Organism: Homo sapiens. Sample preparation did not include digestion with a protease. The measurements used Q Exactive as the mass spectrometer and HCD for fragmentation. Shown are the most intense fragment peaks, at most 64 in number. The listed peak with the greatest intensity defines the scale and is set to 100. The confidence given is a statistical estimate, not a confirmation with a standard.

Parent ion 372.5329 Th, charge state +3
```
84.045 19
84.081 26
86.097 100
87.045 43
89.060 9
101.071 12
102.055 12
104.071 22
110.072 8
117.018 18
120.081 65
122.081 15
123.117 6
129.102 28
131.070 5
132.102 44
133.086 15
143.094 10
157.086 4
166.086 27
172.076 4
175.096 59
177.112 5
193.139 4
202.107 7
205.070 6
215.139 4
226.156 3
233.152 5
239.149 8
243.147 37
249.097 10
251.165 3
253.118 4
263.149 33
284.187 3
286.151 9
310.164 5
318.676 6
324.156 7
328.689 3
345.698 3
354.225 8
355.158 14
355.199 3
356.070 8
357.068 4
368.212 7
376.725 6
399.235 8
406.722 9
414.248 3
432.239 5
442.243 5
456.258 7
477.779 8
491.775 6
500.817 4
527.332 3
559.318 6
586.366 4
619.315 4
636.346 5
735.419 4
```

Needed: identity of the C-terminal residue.
Phenylalanine [F].

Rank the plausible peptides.
KEHLQVQSF
How sure: high

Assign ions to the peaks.
84.045 is E-H2O immonium; 84.081 is K-NH3 immonium; 86.097 is L/I immonium; 101.071 is Q immonium; 102.055 is E immonium; 110.072 is H immonium; 120.081 is F immonium; 166.086 is y1; 253.118 is y2; 310.164 is b5-NH3(2+); 318.676 is b5(2+); 368.212 is b6(2+); 432.239 is b7(2+); 619.315 is b5-NH3; 636.346 is b5; 735.419 is b6